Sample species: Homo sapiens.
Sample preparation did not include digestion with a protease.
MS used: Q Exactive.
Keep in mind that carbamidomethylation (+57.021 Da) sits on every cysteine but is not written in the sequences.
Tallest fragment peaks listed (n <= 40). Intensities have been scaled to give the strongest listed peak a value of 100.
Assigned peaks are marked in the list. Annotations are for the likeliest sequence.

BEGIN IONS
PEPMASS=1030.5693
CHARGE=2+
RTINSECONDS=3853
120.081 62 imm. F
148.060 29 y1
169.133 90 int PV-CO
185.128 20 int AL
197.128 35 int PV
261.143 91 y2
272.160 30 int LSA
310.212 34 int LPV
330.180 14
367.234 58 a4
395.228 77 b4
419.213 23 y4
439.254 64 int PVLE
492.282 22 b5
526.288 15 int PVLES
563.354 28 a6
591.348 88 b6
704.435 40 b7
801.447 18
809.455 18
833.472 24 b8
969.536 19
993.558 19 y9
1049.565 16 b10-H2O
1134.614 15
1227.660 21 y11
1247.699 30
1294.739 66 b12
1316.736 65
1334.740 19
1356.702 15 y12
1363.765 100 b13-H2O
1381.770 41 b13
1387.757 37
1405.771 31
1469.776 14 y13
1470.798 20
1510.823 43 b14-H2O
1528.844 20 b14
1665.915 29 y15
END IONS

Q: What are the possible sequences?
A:
#1 (-17.03)-QGLLPVLESFKVSFLSALE, very strong, 99%

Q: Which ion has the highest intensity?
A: The peak at m/z 1363.765 comes from b13-H2O, that is, the first 13 residues (QGLLPVLESFKVS), charge 1+ after loss of water.

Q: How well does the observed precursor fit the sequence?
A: Computed m/z 1030.5693, giving 0.0 ppm error.